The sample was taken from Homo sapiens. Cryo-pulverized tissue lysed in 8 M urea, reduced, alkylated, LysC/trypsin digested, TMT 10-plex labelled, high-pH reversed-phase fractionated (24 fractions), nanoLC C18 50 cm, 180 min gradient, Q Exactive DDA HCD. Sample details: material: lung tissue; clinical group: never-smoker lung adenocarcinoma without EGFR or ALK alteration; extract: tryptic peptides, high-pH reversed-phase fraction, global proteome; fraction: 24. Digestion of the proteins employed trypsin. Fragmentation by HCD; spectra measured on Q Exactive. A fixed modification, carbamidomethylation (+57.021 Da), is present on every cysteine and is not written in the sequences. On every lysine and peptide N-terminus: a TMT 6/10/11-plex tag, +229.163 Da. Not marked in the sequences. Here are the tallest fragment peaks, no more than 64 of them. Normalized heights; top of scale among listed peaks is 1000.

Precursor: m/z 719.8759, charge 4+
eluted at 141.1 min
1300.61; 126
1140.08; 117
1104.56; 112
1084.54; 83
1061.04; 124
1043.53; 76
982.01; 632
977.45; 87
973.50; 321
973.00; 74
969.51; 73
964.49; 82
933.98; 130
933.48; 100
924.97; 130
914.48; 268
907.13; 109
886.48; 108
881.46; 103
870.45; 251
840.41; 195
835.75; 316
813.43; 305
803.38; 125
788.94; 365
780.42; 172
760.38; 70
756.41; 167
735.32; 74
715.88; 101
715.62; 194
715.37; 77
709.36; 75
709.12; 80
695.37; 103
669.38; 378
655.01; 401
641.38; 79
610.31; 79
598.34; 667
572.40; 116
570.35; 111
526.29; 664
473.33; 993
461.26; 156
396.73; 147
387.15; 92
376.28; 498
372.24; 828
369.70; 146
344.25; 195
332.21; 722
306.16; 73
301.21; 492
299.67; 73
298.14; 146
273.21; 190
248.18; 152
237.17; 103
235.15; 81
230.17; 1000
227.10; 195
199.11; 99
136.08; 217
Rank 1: AAPEASGTPSSDAVSRLEEEMRK
Estimated confidence: 99%
Next best: n/a
Error: -0.2 ppm
Share of listed intensity explained: 77%
Backbone bonds with an ion: 13 of 22
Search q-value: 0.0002
Source protein: Coronin-1A (CORO1A, P31146)
Location: 417-439
Order not shown by the fragments: P3-E4, S10-D12, A13-E18, M21-R22
Labelled peaks:
m/z 199.11: internal TP
m/z 227.10: internal PE
m/z 230.17: cleaved tag
m/z 273.21: a1
m/z 298.14: internal APE
m/z 301.21: b1
m/z 332.21: y3^2
m/z 344.25: a2
m/z 372.24: b2
m/z 376.28: y1
m/z 387.15: internal PSSD
m/z 396.73: y4^2
m/z 461.26: y5^2
m/z 526.29: y11^3
m/z 570.35: a4
m/z 598.34: b4
m/z 641.38: a5
m/z 655.01: y15^3
m/z 669.38: b5
m/z 695.37: y9-NH3^2
m/z 715.37: p-H2O^4
m/z 715.62: p-NH3^4
m/z 715.88: p-NH3^4 isotope
m/z 756.41: b6
m/z 760.38: y19^3
m/z 780.42: y11-NH3^2
m/z 788.94: y11^2
m/z 813.43: b7
m/z 835.75: y21^3
m/z 881.46: y13-NH3^2
m/z 886.48: a8
m/z 914.48: b8
m/z 924.97: y14-NH3^2
m/z 933.48: y14^2
m/z 933.98: y14^2 isotope
m/z 973.00: y15-H2O^2
m/z 973.50: y15-NH3^2
m/z 982.01: y15^2
m/z 1061.04: y17^2
m/z 1104.56: y18^2
m/z 1140.08: y19^2
m/z 1300.61: b12